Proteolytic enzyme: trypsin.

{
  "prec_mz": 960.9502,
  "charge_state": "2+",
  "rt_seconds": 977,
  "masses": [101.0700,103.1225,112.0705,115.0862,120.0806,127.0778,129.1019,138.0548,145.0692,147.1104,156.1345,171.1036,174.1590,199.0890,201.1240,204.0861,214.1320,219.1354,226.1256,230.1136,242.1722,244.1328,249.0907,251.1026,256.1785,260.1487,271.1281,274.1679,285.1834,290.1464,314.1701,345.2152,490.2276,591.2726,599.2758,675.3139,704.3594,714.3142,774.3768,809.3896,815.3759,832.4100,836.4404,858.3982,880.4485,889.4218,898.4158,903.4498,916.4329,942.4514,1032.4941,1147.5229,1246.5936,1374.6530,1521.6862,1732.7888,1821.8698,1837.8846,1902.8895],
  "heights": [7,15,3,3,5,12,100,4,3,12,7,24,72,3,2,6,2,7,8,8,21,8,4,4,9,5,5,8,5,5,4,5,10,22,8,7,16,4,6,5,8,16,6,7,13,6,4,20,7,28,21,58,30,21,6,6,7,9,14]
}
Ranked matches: {"LGQTM[+15.9949]QVDEAQLTAEDR": "99%"}
Mods: oxidation on M5
Theoretical neutral mass: 1919.8895 Da
Error: -1.9 ppm
Backbone bonds with an ion: 11 of 16
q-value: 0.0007
Neutral mass: 1919.886 Da
Matched peaks:
1147.5229  y10+
1246.5936  y11+
591.2726  y5+
1374.6530  y12+
1032.4941  y9+
903.4498  y8+
832.4100  y7+
704.3594  y6+
490.2276  y4+
101.0700  imm(Q)
675.3139  b6+
1521.6862  y13+
1732.7888  y15-H2O+
774.3768  b7+
290.1464  y2+